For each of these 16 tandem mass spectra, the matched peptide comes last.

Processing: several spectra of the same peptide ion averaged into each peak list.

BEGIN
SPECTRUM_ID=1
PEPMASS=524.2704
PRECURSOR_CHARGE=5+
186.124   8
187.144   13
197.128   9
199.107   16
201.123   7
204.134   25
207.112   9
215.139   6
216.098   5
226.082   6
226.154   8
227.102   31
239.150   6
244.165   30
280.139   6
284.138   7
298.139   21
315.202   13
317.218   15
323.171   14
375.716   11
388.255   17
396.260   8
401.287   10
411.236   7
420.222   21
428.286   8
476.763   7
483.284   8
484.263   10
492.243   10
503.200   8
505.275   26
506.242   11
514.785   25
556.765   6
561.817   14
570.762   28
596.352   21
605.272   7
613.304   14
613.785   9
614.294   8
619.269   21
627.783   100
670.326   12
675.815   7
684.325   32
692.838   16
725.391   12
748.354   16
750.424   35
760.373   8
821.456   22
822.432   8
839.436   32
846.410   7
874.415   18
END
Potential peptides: {"VRNNEFNHENLQLGINEAHALGK": "near certain"}
Marked peaks: 186.124 (y(2)-H2O); 204.134 (y(2)); 239.150 (b(2)-NH3); 280.139 (int. AHA); 317.218 (y(3)); 388.255 (y(4)); 420.222 (y(8)^2+); 476.763 (y(9)^2+); 484.263 (b(4)); 505.275 (y(10)^2+); 506.242 (b(8)^2+); 561.817 (y(11)^2+); 570.762 (b(9)^2+); 596.352 (y(6)); 613.304 (b(5)); 619.269 (b(10)-NH3^2+); 627.783 (b(10)^2+); 675.815 (b(11)-NH3^2+); 684.325 (b(11)^2+); 725.391 (y(7)); 748.354 (b(12)^2+); 760.373 (b(6)); 839.436 (y(8)); 846.410 (a(7)); 874.415 (b(7))

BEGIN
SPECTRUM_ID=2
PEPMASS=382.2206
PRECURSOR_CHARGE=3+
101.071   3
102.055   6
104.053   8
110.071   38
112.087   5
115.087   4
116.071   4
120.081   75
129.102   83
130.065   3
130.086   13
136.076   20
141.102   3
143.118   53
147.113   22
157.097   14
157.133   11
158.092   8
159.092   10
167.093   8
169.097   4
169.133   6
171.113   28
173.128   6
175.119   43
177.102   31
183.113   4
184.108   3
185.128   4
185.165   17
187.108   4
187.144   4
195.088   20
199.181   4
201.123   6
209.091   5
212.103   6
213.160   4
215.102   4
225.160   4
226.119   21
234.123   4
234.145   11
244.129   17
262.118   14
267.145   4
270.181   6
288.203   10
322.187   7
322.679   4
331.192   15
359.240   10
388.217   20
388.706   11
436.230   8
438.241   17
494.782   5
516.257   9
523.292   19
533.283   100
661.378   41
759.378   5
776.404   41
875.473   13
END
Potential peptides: {"VGLVDKPNFR": "near certain"}
Marked peaks: 112.087 (R-NH3 immonium); 120.081 (F immonium); 129.102 (a(2)); 143.118 (int. GL-CO); 157.097 (b(2)); 158.092 (y(1)-NH3); 171.113 (int. GL); 175.119 (y(1)); 184.108 (int. PN-CO); 185.165 (int. LV-CO); 187.108 (int. VD-CO); 212.103 (int. PN); 213.160 (int. LV); 215.102 (int. VD); 234.123 (int. NF-CO); 244.129 (int. DK); 262.118 (int. NF); 267.145 (y(4)^2+); 270.181 (b(3)); 322.187 (y(2)); 322.679 (y(5)-NH3^2+); 331.192 (y(5)^2+); 388.706 (y(6)^2+); 436.230 (y(3)); 438.241 (y(7)^2+); 494.782 (y(8)^2+); 516.257 (y(4)-NH3); 523.292 (y(9)^2+); 533.283 (y(4)); 661.378 (y(5)); 759.378 (y(6)-NH3); 776.404 (y(6)); 875.473 (y(7))

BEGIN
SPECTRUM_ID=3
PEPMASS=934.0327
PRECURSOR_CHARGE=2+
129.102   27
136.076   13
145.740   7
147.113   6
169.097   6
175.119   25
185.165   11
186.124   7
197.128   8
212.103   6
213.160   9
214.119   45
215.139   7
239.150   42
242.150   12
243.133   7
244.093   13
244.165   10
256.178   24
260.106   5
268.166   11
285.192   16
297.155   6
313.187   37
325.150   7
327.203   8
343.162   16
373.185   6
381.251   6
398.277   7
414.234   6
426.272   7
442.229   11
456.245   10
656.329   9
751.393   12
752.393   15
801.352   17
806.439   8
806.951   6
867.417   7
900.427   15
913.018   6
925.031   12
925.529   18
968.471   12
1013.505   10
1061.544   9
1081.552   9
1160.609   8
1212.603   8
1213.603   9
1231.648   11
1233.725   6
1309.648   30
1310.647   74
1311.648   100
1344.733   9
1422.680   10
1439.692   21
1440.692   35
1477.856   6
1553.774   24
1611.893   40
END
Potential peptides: {"VRPGILAVEALNLMQSR": "near certain"}
Marked peaks: 175.119 (y(1)); 239.150 (b(2)-NH3); 256.178 (b(2)); 268.166 (int. PGI); 373.185 (y(3)-NH3); 381.251 (int. PGIL); 925.031 (precursor-H2O^2+); 925.529 (precursor-NH3^2+); 1061.544 (y(9)); 1160.609 (y(10)); 1231.648 (y(11)); 1233.725 (b(12)); 1344.733 (y(12)); 1477.856 (b(14)); 1611.893 (y(15))

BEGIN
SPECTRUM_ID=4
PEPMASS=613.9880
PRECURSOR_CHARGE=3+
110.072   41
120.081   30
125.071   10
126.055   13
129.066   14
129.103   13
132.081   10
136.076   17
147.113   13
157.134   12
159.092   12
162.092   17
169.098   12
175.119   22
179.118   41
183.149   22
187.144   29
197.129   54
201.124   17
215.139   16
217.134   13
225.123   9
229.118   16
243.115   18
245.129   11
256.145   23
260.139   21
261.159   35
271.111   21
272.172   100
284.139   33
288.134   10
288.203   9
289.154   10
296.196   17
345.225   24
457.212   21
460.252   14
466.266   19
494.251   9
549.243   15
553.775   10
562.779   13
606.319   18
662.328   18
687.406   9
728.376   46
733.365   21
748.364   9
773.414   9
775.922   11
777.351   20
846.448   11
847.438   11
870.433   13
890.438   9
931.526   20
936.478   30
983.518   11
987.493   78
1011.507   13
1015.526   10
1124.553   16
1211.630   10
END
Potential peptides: {"TWDLIPLC(+57.02)HPLM(+15.99)LSK": "very likely"}
Marked peaks: 110.072 (H immonium); 129.103 (y(1)-H2O); 147.113 (y(1)); 159.092 (W immonium); 260.139 (a(2)); 288.134 (b(2)); 606.319 (y(10)^2+); 1211.630 (y(10))

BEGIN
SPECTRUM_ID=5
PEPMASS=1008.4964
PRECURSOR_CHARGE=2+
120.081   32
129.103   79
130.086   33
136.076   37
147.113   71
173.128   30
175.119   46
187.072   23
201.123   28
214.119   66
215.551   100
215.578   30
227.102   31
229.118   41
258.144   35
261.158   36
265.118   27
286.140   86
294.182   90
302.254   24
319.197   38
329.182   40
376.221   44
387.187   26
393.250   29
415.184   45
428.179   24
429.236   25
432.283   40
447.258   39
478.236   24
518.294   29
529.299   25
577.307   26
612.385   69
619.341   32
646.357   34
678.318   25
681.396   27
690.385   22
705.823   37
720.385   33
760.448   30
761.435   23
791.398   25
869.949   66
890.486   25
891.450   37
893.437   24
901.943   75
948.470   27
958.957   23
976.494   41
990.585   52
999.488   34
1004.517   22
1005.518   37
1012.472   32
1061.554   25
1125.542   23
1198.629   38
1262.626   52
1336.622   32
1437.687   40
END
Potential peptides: {"VNPENSIHLTM(+15.99)AGNEVFK": "very likely"}
Marked peaks: 120.081 (F immonium); 129.103 (y(1)-H2O); 130.086 (y(1)-NH3); 147.113 (y(1)); 214.119 (b(2)); 294.182 (y(2)); 376.221 (y(3)-NH3); 393.250 (y(3)); 428.179 (int. PENS); 678.318 (int. PENSIH); 869.949 (y(16)-CH4SO^2+); 901.943 (y(16)^2+); 948.470 (y(9)-CH4SO); 958.957 (y(17)^2+); 976.494 (precursor-CH4SO^2+); 999.488 (precursor-H2O^2+); 1004.517 (b(9)); 1012.472 (y(9)); 1061.554 (y(10)-CH4SO); 1198.629 (y(11)-CH4SO); 1262.626 (y(11))

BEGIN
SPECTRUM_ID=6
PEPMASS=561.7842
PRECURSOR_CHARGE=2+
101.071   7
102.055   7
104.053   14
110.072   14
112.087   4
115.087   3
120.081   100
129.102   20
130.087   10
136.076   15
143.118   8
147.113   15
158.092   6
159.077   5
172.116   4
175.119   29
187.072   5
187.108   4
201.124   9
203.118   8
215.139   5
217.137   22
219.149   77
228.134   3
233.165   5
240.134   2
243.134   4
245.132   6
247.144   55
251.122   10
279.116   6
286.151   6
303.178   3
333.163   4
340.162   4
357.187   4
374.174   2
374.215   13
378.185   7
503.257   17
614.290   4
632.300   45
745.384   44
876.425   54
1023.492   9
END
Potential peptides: {"VFMIEEAQR": "near certain"}
Marked peaks: 101.071 (Q immonium); 102.055 (E immonium); 104.053 (M immonium); 112.087 (R-NH3 immonium); 120.081 (F immonium); 158.092 (y(1)-NH3); 175.119 (y(1)); 215.139 (int. IE-CO); 217.137 (int. MI-CO); 219.149 (a(2)); 243.134 (int. IE); 245.132 (int. MI); 247.144 (b(2)); 251.122 (int. FM-CO); 279.116 (int. FM); 286.151 (y(2)-NH3); 303.178 (y(2)); 357.187 (y(3)-NH3); 374.174 (int. MIE); 374.215 (y(3)); 378.185 (b(3)); 503.257 (y(4)); 614.290 (y(5)-H2O); 632.300 (y(5)); 745.384 (y(6)); 876.425 (y(7)); 1023.492 (y(8))

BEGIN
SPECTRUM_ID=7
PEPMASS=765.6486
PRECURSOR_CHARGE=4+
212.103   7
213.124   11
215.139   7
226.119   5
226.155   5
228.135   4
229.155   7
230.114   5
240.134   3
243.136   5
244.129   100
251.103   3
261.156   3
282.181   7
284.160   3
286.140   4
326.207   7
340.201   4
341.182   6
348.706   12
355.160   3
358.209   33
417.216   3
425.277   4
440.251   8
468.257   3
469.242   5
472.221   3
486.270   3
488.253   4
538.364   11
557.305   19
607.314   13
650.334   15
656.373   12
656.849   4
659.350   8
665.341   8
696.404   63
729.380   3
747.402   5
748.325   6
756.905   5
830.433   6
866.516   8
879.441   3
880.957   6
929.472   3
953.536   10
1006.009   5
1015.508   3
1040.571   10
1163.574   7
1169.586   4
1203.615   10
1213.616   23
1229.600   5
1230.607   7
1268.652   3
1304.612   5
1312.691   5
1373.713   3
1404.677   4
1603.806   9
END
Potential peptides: {"VTVTGMGMVMRPITEPGVYSSGIPLQPNK": "very likely"}
Marked peaks: 212.103 (int. PN); 215.139 (int. IT); 226.119 (int. QP); 244.129 (y(2)-NH3); 251.103 (int. YS); 261.156 (y(2)); 282.181 (b(3)-H2O); 340.201 (y(3)-H2O); 341.182 (y(3)-NH3); 348.706 (y(6)^2+); 358.209 (y(3)); 417.216 (int. PGVY); 440.251 (b(5)-H2O); 468.257 (y(4)-H2O); 469.242 (y(4)-NH3); 486.270 (y(4)); 696.404 (y(6)); 866.516 (y(8)); 879.441 (b(17)^2+); 953.536 (y(9)); 1040.571 (y(10)); 1163.574 (b(11)); 1373.713 (b(13)); 1603.806 (b(15))

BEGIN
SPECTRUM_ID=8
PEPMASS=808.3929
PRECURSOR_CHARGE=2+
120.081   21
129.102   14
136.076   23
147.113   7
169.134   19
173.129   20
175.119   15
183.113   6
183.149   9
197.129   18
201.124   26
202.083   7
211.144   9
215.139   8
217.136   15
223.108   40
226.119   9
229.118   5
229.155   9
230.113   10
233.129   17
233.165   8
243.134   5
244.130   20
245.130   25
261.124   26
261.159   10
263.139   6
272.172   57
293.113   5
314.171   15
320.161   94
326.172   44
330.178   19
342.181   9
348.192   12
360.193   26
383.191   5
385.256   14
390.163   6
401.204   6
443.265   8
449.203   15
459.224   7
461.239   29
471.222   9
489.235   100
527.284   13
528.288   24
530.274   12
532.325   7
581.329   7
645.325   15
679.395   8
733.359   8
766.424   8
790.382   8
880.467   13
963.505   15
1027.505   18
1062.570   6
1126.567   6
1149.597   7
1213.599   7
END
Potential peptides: {"VTSN(+0.98)SVM(+15.99)NSFFIPR": "near certain"}
Marked peaks: 120.081 (F immonium); 173.129 (a(2)); 175.119 (y(1)); 183.113 (b(2)-H2O); 201.124 (b(2)); 272.172 (y(2)); 385.256 (y(3)); 532.325 (y(4)); 679.395 (y(5)); 766.424 (y(6)); 880.467 (y(7)); 963.505 (y(8)-CH4SO); 1027.505 (y(8)); 1062.570 (y(9)-CH4SO); 1126.567 (y(9)); 1149.597 (y(10)-CH4SO); 1213.599 (y(10))

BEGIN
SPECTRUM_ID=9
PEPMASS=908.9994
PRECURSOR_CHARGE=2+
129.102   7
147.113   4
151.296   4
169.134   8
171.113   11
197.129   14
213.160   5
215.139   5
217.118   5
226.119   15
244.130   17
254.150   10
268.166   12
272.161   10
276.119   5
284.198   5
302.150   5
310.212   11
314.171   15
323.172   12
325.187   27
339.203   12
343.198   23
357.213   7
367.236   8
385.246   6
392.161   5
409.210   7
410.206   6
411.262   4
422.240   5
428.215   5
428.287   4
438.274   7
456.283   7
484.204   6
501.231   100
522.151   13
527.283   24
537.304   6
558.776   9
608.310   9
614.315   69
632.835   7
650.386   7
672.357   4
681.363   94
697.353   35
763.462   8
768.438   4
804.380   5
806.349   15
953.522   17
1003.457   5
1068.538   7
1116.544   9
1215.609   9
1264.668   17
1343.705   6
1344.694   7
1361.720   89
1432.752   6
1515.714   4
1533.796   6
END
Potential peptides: {"VAITAPPVDGQANSHLVK": "near certain"}
Marked peaks: 129.102 (y(1)-H2O); 147.113 (y(1)); 171.113 (b(2)); 284.198 (b(3)); 357.213 (int. AITA); 367.236 (b(4)-H2O); 385.246 (b(4)); 409.210 (int. PPVD); 428.287 (a(5)); 438.274 (b(5)-H2O); 456.283 (b(5)); 632.835 (y(12)^2+); 650.386 (b(7)); 672.357 (y(13)-H2O^2+); 681.363 (y(13)^2+); 768.438 (y(7)); 953.522 (y(9)); 1068.538 (y(10)); 1264.668 (y(12)); 1343.705 (y(13)-H2O); 1344.694 (y(13)-NH3); 1361.720 (y(13)); 1432.752 (y(14)); 1533.796 (y(15))

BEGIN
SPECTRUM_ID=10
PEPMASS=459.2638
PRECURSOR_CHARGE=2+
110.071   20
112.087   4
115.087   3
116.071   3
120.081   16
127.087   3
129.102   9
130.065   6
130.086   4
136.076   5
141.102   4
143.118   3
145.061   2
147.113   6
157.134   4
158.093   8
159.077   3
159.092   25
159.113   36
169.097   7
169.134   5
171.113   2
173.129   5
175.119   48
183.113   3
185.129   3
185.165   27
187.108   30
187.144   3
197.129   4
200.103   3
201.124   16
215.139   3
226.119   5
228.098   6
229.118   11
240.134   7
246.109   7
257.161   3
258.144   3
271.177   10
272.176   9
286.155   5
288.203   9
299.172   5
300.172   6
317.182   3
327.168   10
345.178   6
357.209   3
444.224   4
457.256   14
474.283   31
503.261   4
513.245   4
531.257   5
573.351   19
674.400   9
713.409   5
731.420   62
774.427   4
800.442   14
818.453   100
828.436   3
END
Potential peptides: {"VSGTVWIR": "near certain"}
Marked peaks: 112.087 (R-NH3 immonium); 145.061 (int. SG); 158.093 (y(1)-NH3); 159.077 (int. GT); 159.092 (W immonium); 159.113 (a(2)); 169.097 (b(2)-H2O); 173.129 (int. TV-CO); 175.119 (y(1)); 183.113 (int. TV-H2O); 187.108 (b(2)); 201.124 (int. TV); 226.119 (b(3)-H2O); 228.098 (int. SGT-H2O); 240.134 (int. GTV-H2O); 246.109 (int. SGT); 258.144 (int. GTV); 271.177 (y(2)-NH3); 272.176 (int. WI-CO); 286.155 (int. VW); 288.203 (y(2)); 300.172 (int. WI); 317.182 (a(4)); 327.168 (b(4)-H2O); 345.178 (b(4)); 357.209 (y(6)-H2O^2+); 444.224 (int. GTVW); 457.256 (y(3)-NH3); 474.283 (y(3)); 573.351 (y(4)); 674.400 (y(5)); 713.409 (y(6)-H2O); 731.420 (y(6)); 800.442 (y(7)-H2O); 818.453 (y(7))

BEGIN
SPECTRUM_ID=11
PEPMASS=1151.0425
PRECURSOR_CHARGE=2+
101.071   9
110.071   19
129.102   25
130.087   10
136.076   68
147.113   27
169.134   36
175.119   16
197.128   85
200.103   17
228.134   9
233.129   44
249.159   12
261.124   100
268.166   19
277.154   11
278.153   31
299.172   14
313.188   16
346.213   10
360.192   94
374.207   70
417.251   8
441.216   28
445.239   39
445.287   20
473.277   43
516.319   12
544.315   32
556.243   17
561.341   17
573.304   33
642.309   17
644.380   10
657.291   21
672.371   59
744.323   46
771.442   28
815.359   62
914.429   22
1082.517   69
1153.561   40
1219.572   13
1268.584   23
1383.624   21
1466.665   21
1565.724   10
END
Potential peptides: {"VPYIAQVM(+15.99)N(+0.98)DAPAVASTDYMK": "near certain"}
Marked peaks: 101.071 (Q immonium); 129.102 (y(1)-H2O); 130.087 (y(1)-NH3); 136.076 (Y immonium); 147.113 (y(1)); 169.134 (a(2)); 197.128 (b(2)); 200.103 (int. AQ); 228.134 (int. QV); 249.159 (int. YI-CO); 261.124 (y(2)-NH3); 268.166 (int. PAV); 277.154 (int. YI); 278.153 (y(2)); 299.172 (int. AQV); 313.188 (int. IAQ); 360.192 (b(3)); 374.207 (int. PYI); 441.216 (y(3)); 445.239 (int. PYIA); 445.287 (a(4)); 473.277 (b(4)); 516.319 (a(5)); 544.315 (b(5)); 556.243 (y(4)); 573.304 (int. PYIAQ); 644.380 (a(6)); 657.291 (y(5)); 672.371 (b(6)); 744.323 (y(6)); 771.442 (b(7)); 815.359 (y(7)); 914.429 (y(8)); 1082.517 (y(10)); 1153.561 (y(11)); 1219.572 (b(11)); 1268.584 (y(12)); 1466.665 (y(14)-CH4SO); 1565.724 (y(15)-CH4SO)

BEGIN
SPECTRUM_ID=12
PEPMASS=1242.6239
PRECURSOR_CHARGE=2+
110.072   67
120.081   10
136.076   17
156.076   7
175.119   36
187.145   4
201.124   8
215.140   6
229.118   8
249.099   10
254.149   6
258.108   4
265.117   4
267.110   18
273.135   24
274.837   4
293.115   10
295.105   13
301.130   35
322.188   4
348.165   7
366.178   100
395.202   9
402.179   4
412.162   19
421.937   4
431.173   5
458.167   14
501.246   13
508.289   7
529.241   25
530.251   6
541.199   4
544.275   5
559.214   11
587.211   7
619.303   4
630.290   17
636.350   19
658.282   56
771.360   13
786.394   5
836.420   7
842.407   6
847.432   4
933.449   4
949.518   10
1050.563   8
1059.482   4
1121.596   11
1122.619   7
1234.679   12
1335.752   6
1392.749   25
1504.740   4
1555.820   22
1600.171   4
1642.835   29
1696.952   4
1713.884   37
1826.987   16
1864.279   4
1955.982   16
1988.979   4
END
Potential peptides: {"VEHYEIASYGTLATLAEQLGYR": "near certain"}
Marked peaks: 110.072 (H immonium); 136.076 (Y immonium); 175.119 (y(1)); 187.145 (int. TL-CO); 201.124 (a(2)); 215.140 (int. TL); 229.118 (b(2)); 249.099 (int. EH-H2O); 258.108 (int. EQ); 265.117 (int. YE-CO); 267.110 (int. EH); 273.135 (int. HY-CO); 293.115 (int. YE); 301.130 (int. HY); 348.165 (b(3)-H2O); 366.178 (b(3)); 395.202 (y(3)); 501.246 (a(4)); 508.289 (y(4)); 529.241 (b(4)); 530.251 (b(4) M+1); 559.214 (int. EHYE); 630.290 (a(5)); 636.350 (y(5)); 658.282 (b(5)); 771.360 (b(6)); 836.420 (y(7)); 842.407 (b(7)); 949.518 (y(8)); 1050.563 (y(9)); 1121.596 (y(10)); 1122.619 (y(10) M+1); 1234.679 (y(11)); 1335.752 (y(12)); 1392.749 (y(13)); 1555.820 (y(14)); 1642.835 (y(15)); 1713.884 (y(16)); 1826.987 (y(17)); 1955.982 (y(18))

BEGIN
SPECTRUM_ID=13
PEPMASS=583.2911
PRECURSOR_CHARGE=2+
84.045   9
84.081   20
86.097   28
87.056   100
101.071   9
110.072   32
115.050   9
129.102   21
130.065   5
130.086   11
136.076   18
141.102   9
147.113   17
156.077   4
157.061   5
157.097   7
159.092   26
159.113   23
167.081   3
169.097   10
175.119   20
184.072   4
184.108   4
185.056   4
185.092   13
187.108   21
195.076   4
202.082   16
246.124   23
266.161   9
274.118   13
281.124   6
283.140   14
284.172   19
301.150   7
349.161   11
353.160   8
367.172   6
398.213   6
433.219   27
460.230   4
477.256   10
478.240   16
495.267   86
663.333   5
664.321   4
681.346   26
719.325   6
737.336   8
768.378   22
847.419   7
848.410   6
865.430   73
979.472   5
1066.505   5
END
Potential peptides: {"VSNPSWPNHK": "near certain"}
Marked peaks: 84.081 (K-NH3 immonium); 87.056 (N immonium); 110.072 (H immonium); 129.102 (y(1)-H2O); 130.086 (y(1)-NH3); 147.113 (y(1)); 157.097 (int. PS-CO); 159.092 (W immonium); 159.113 (a(2)); 167.081 (int. PS-H2O); 169.097 (b(2)-H2O); 184.072 (int. SN-H2O); 185.092 (int. PS); 187.108 (b(2)); 202.082 (int. SN); 246.124 (int. SW-CO); 266.161 (y(2)-H2O); 274.118 (int. SW); 283.140 (b(3)-H2O); 284.172 (y(2)); 301.150 (b(3)); 349.161 (int. PNH); 433.219 (y(7)^2+); 477.256 (y(4)-H2O); 478.240 (y(4)-NH3); 495.267 (y(4)); 664.321 (y(5)-NH3); 681.346 (y(5)); 719.325 (int. PSWPNH); 847.419 (y(7)-H2O); 848.410 (y(7)-NH3); 865.430 (y(7)); 979.472 (y(8)); 1066.505 (y(9))

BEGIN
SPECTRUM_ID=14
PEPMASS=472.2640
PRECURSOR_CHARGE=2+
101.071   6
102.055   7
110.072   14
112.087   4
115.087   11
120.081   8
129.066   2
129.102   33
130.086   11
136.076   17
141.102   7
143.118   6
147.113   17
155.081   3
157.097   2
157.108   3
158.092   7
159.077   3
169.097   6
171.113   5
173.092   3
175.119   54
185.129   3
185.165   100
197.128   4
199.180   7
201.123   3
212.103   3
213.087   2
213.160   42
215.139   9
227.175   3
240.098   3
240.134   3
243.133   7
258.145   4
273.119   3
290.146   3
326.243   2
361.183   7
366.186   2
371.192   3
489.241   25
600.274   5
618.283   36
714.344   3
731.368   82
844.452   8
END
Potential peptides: {"VIIEQADR": "near certain"}
Marked peaks: 101.071 (Q immonium); 102.055 (E immonium); 112.087 (R-NH3 immonium); 157.108 (y(1)-H2O); 158.092 (y(1)-NH3); 175.119 (y(1)); 185.165 (a(2)); 199.180 (int. II-CO); 213.160 (b(2)); 215.139 (int. IE-CO); 227.175 (int. II); 243.133 (int. IE); 273.119 (y(2)-NH3); 290.146 (y(2)); 326.243 (b(3)); 361.183 (y(3)); 366.186 (y(6)^2+); 371.192 (int. IEQ); 489.241 (y(4)); 600.274 (y(5)-H2O); 618.283 (y(5)); 714.344 (y(6)-NH3); 731.368 (y(6)); 844.452 (y(7))

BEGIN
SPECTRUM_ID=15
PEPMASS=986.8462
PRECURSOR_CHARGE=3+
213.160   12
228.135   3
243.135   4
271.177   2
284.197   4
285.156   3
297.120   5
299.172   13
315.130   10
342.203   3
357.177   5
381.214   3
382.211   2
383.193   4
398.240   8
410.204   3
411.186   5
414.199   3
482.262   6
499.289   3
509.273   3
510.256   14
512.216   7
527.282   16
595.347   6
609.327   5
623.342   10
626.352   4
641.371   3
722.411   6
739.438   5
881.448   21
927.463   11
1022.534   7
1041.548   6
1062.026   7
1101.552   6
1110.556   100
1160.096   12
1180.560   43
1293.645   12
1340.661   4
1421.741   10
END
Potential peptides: {"VLENALVPPMGESTVKLPSDAGSNITYR": "very likely"}
Marked peaks: 213.160 (b(2)); 228.135 (int. NI); 243.135 (int. LE); 284.197 (int. ALV); 297.120 (int. ENA-H2O); 299.172 (int. NAL); 315.130 (int. ENA); 342.203 (b(3)); 357.177 (int. LEN); 398.240 (int. NALV); 499.289 (a(5)); 509.273 (b(5)-H2O); 510.256 (b(5)-NH3); 512.216 (int. PPMGE); 527.282 (b(5)); 623.342 (b(6)-NH3); 722.411 (b(7)-NH3); 739.438 (b(7)); 881.448 (y(8)); 1062.026 (y(20)^2+); 1101.552 (y(21)-H2O^2+); 1110.556 (y(21)^2+); 1160.096 (y(22)^2+); 1180.560 (y(11)); 1293.645 (y(12)); 1421.741 (y(13))

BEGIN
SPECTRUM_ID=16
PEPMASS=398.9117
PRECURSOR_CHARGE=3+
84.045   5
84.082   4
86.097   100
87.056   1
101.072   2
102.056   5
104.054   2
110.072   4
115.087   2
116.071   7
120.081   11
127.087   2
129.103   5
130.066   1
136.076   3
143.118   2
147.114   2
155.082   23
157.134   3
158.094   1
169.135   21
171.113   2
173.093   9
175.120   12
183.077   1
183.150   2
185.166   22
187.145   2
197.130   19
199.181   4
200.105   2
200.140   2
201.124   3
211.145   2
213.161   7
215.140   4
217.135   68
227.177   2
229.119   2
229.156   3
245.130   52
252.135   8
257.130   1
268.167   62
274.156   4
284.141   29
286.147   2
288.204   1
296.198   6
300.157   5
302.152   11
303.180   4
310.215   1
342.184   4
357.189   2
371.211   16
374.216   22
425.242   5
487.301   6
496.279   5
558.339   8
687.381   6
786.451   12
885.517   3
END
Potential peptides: {"VIPVVEAIAQR": "near certain"}
Marked peaks: 84.045 (E-H2O immonium); 86.097 (L/I immonium); 101.072 (Q immonium); 102.056 (E immonium); 158.094 (y(1)-NH3); 175.120 (y(1)); 185.166 (a(2)); 213.161 (b(2)); 296.198 (int. PVV); 300.157 (int. VEA); 303.180 (y(2)); 310.215 (b(3)); 357.189 (y(3)-NH3); 374.216 (y(3)); 425.242 (int. PVVE); 487.301 (y(4)); 496.279 (int. PVVEA); 558.339 (y(5)); 687.381 (y(6)); 786.451 (y(7)); 885.517 (y(8))

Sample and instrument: organism=Escherichia coli. The technique used to fragment the peptides was HCD.